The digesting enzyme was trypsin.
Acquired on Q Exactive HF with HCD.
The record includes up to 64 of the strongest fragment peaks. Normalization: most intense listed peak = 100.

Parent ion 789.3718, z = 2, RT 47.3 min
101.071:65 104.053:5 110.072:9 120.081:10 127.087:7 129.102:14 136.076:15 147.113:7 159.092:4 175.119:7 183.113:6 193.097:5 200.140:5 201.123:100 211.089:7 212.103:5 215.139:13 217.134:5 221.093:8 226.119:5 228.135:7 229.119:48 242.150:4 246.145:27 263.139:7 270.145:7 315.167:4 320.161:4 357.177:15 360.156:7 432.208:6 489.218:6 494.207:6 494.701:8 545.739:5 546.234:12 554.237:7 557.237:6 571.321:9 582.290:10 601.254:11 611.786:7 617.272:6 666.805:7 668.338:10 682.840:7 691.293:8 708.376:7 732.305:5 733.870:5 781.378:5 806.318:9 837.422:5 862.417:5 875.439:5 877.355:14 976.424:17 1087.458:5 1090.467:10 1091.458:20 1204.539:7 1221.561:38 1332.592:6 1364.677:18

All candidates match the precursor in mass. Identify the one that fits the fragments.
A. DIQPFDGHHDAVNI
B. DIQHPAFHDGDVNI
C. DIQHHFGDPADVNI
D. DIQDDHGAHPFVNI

Answer: A

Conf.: almost certain
Ion assignments: 201.12 = a2, 101.07 = immonium Q, 229.12 = b2, 1221.56 = y11, 246.15 = y2, 357.18 = b3, 120.08 = immonium F, 668.34 = y6, 110.07 = immonium H, 691.29 = PFDGHH internal, 360.16 = PFD internal, 666.81 = b12²⁺, 554.24 = y10-NH3²⁺, 1204.54 = y11-NH3, 228.14 = y2-H2O, 1332.59 = b12, 617.27 = b11²⁺, 489.22 = y9²⁺, 862.42 = y8, 226.12 = QP internal, 242.15 = IQ internal